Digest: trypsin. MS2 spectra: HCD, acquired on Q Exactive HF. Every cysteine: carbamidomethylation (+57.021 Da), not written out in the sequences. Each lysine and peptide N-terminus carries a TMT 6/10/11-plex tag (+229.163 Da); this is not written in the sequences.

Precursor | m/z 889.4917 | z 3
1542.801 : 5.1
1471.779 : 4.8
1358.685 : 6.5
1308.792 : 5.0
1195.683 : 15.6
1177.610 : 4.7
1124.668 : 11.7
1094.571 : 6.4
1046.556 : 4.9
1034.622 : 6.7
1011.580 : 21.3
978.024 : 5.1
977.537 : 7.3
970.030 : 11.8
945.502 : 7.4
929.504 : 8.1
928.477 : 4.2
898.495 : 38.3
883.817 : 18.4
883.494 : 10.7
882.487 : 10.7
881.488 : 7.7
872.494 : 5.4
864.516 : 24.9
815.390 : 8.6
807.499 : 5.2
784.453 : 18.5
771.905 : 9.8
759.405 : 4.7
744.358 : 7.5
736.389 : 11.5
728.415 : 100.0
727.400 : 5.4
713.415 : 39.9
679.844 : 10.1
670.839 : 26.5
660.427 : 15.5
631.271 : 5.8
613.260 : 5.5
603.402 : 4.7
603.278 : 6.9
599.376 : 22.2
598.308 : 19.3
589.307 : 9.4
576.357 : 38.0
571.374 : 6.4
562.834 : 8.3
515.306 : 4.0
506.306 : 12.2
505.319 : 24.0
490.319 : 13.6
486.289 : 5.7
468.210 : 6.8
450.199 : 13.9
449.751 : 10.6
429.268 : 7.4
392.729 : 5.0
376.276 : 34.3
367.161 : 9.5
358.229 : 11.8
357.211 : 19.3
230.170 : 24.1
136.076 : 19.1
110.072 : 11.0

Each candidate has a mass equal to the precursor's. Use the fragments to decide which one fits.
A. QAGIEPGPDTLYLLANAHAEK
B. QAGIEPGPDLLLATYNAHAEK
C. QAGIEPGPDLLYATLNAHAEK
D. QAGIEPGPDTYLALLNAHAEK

D
The number of matched b and y ions is 19 for A, 17 for B, 18 for C and 24 for D.

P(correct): 0.99
Marked peaks: 376.276 = y1+; 505.319 = y2+; 576.357 = y3+; 713.415 = y4+; 357.211 = y4++; 784.453 = y5+; 392.729 = y5++; 898.495 = y6+; 449.751 = y6++; 1011.580 = y7+; 1124.668 = y8+; 562.834 = y8++; 1308.792 = y10+; 970.030 = y16++; 358.229 = b1+; 429.268 = b2+; 486.289 = b3+; 599.376 = b4+; 728.415 = b5+; 882.487 = b7+; 1094.571 = b9+; 1358.685 = b11+; 1471.779 = b12+; 1542.801 = b13+; 1177.610 = b10-H2O+; 571.374 = a4+; 883.494 = prec-H2O+++; 883.817 = prec-NH3+++; 367.161 = int PGPD; 468.210 = int PGPDT; 631.271 = int PGPDTY; 110.072 = Imm-H; 136.076 = Imm-Y; 230.170 = whole tag